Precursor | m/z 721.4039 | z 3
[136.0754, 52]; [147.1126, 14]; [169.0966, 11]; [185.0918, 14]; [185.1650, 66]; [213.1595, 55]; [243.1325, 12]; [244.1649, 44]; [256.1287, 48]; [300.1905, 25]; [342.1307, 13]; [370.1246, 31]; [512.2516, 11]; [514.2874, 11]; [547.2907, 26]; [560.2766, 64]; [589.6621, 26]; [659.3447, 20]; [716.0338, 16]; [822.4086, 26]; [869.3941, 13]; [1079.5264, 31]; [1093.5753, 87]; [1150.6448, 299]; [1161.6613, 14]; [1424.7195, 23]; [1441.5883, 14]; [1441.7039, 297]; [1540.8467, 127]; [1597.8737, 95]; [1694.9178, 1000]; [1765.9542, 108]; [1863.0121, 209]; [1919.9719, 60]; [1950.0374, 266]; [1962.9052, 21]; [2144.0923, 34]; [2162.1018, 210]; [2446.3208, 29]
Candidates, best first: {"LVSPAPGPGPQPHLVITEQPK": 0.90}
Chemical formula: C99H160N26O28 | Calculated mass: 2161.1895 Da | Error: +0.2 ppm | Intensity explained: 60% | Backbone bonds with an ion: 9 of 20 | Protein: Transcription factor RelB (RELB, Q01201) | Location: 114-134 | Order taken from the database: L1-V2, P8-Q11, P12-Q19
Identified fragments:
- y1, 147.1126
- y2, 244.1649
- y10, 1161.6613
- y14, 1540.8467
- y15, 1597.8737
- y16, 1694.9178
- y17, 1765.9542
- y18, 1863.0121
- y19, 1950.0374
- b2, 213.1595
- b3, 300.1905
- a2, 185.1650
- internal-PA, 169.0966
- internal-SP, 185.0918
- internal-SPA, 256.1287

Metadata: Species of origin: Homo sapiens. Sample details: strain: Jurkat T cells with Raji B cells; material: cell lysate; extract: Strep-Tactin affinity purification of PD-1 complexes. Digest: trypsin. Acquisition instrument: Orbitrap Fusion Lumos. Where isotope peaks gave a fragment's charge, it was converted to its singly charged m/z.